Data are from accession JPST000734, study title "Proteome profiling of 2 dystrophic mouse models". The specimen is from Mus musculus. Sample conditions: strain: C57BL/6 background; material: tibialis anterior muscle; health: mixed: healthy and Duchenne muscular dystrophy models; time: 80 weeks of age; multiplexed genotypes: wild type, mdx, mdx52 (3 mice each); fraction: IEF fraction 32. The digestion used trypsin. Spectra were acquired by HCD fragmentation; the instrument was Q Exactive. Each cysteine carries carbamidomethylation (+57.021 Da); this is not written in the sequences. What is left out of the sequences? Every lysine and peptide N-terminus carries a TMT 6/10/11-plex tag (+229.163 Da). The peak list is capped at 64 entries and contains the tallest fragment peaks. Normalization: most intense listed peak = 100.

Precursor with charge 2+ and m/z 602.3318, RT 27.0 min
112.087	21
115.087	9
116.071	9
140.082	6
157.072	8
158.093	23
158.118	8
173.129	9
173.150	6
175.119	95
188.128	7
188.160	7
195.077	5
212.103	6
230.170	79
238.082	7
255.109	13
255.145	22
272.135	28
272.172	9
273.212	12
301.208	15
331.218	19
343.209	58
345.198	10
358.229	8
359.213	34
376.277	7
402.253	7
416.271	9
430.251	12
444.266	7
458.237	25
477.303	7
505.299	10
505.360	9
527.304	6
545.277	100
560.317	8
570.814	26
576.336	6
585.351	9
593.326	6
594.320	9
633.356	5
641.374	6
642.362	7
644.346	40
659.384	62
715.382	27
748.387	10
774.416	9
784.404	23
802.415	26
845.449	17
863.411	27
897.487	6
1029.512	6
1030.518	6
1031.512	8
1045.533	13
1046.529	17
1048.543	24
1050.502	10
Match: EADVASLNR
Confidence: secure
Bonds covered: 7 of 8
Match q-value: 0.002
Observed mass: 1202.649 Da
Specificity: one end was not made by the enzyme
Order not fixed by the main ion series: L7-N8
Ions assigned:
175.119 y1
560.317 y5
659.384 y6
774.416 y7
845.449 y8
359.213 b1
430.251 b2
545.277 b3
644.346 b4
715.382 b5
802.415 b6
158.093 y1-NH3
272.135 y2-NH3
641.374 y6-H2O
642.362 y6-NH3
784.404 b6-H2O
897.487 b7-H2O
331.218 a1
593.326 parent-H2O++
112.087 immonium R-NH3
230.170 intact tag